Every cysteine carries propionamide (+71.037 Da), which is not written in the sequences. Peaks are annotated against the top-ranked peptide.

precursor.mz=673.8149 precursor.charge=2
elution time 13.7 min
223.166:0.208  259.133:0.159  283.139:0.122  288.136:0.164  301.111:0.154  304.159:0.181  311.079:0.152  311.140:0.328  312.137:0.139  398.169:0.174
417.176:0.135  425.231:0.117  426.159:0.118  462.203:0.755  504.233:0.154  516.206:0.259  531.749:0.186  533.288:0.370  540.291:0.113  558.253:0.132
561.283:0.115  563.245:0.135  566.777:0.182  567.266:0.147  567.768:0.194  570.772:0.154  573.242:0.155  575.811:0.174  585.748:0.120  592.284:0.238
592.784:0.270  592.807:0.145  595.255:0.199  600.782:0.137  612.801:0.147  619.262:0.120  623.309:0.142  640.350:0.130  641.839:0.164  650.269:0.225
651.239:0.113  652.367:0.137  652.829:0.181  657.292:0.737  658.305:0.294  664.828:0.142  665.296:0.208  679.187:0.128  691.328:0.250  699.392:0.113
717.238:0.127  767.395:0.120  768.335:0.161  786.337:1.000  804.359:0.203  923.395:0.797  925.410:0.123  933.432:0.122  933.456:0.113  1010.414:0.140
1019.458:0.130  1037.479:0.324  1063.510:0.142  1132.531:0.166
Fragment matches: 304.16 = y2 +ER; 657.29 = y5 +SHE; 786.34 = y6 +Q(deam); 923.40 = y7 +H; 462.20 = y7++; 592.28 = y9++ +FL; 311.14 = b2 +YF; 561.28 = b4 +LH; 768.34 = y6-H2O; 1019.46 = y8-NH3; 283.14 = a2; 533.29 = a4; 665.30 = p-NH3++; 592.78 = y9++ iso1
Ranked matches:
- YFLHQ(deam)SHEER - almost certain
PTMs: deamidation on Q5 | Theoretical neutral mass: 1345.6051 Da | Matched intensity: 40% | Protein: Ferritin heavy chain (FTH1, P02794) | Protein positions: 55-64 | Protein's organism: Homo sapiens | Measured neutral mass: 1345.615 Da | Residues whose order the peaks leave open: S6-E8, E9-R10

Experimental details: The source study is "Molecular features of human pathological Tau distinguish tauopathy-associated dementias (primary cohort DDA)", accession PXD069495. Sample: Homo sapiens. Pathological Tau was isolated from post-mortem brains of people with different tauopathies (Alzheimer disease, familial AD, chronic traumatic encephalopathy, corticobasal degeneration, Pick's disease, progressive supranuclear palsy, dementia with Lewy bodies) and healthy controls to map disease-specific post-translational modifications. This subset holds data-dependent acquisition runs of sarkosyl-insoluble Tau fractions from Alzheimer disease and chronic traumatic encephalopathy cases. Sample details: material: cerebral cortex; clinical group: chronic traumatic encephalopathy; extract: sarkosyl-insoluble fraction. Enzyme used for proteolysis: trypsin. The data come from timsTOF Pro.